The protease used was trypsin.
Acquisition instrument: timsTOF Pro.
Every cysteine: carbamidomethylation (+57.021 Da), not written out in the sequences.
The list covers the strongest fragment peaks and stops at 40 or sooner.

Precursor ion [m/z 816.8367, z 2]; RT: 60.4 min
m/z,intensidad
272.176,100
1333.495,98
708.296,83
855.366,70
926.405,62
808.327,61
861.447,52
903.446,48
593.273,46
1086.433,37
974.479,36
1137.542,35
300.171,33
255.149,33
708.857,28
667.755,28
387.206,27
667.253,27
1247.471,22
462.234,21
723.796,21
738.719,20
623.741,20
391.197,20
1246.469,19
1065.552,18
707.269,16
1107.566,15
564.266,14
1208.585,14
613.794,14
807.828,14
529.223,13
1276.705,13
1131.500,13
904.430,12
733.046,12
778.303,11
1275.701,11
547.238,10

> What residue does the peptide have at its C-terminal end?
Arginine (R).

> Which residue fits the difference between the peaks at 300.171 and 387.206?
With a residue mass of 87.032, serine (S) matches the gap of 87.035.

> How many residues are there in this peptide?
It contains 13 residues.

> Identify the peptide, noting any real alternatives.
WISCCAFDMATDR 0.99

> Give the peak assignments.
272.176 a2, 1333.495 y11, 708.296 y6, 855.366 y7, 926.405 y8, 808.327 parent-NH3++, 593.273 y5, 1086.433 y9, 300.171 b2, 667.755 y11++ iso1, 387.206 b3, 667.253 y11++, 1247.471 y10 iso1, 462.234 y4, 723.796 y12++, 623.741 y10++, 391.197 y3, 1246.469 y10, 707.269 b5, 807.828 parent-H2O++, 529.223 b4-H2O, 778.303 b6, 547.238 b4

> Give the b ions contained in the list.
b2, b3, b4, b5 and b6.

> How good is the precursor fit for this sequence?
From the calculated m/z, 816.8338, an error of +3.5 ppm follows.

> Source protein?
Uncharacterized protein (EDS130_LOCUS6106, A0A814TRF8, Adineta ricciae), residues 229 to 241 (shared; other genes: 3).

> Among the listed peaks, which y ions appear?
y3, y4, y5, y6, y7, y8, y9, y10, y11 and y12.